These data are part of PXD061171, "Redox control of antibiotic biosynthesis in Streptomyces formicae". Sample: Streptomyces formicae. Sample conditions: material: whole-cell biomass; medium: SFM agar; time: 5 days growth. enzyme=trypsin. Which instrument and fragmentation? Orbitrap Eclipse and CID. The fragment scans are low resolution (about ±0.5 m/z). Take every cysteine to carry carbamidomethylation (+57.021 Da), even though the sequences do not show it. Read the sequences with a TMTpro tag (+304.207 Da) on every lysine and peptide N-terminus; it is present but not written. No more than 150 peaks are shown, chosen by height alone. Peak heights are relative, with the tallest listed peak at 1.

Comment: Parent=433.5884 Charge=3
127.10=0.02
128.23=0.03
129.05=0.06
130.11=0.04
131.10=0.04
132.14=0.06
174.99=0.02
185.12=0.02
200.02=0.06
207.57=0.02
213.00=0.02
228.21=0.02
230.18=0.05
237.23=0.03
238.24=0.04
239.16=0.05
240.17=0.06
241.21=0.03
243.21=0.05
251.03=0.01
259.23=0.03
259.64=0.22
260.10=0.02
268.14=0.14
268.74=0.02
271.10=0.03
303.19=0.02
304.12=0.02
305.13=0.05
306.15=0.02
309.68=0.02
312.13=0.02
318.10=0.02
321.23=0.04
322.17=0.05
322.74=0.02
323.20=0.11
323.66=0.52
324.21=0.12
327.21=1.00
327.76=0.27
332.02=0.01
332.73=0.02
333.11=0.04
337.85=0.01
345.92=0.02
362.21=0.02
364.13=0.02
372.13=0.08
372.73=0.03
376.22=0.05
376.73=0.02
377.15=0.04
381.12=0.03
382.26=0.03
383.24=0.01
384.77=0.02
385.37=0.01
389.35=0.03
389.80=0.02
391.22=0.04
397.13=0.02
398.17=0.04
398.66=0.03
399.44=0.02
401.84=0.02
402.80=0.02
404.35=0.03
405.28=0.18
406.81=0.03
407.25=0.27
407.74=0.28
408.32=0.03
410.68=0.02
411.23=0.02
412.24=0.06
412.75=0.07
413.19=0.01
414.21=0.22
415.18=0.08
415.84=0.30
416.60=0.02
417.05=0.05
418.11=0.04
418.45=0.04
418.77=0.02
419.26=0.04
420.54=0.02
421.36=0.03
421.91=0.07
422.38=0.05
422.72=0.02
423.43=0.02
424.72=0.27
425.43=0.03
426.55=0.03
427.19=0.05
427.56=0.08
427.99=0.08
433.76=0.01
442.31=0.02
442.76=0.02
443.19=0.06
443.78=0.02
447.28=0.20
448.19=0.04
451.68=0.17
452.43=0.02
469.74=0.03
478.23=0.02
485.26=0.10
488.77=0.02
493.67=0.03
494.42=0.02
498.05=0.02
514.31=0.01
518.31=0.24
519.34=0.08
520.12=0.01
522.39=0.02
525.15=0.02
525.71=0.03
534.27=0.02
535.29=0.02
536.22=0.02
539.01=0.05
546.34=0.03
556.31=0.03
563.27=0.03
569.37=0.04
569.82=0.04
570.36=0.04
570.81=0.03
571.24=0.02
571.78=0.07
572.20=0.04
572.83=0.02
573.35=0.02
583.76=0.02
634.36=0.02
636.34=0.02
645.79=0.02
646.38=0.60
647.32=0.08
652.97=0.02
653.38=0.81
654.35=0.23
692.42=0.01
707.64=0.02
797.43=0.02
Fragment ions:
259.64	b3^2
323.66	b4^2
327.21	y7^2
372.13	b5^2
376.22	b1
407.74	b6^2
414.21	y4
415.18	y4 M+1
419.26	a2
427.56	precursor-18^3
447.28	b2
448.19	b2 M+1
485.26	y5
518.31	b3
519.34	b3 M+1
556.31	y6
646.38	b4
647.32	b4 M+1
653.38	y7
654.35	y7 M+1
Plausible peptides:
* AAAQPAAPAAR 0.99
Mods: only the fixed ones | Theoretical neutral mass: 1297.7427 Da | Backbone bonds with an ion: 7 of 10 | Protein: Acyl-CoA carboxylase subunit epsilon (KY5_5713, A0A291QGA8) | Position in protein: 29-39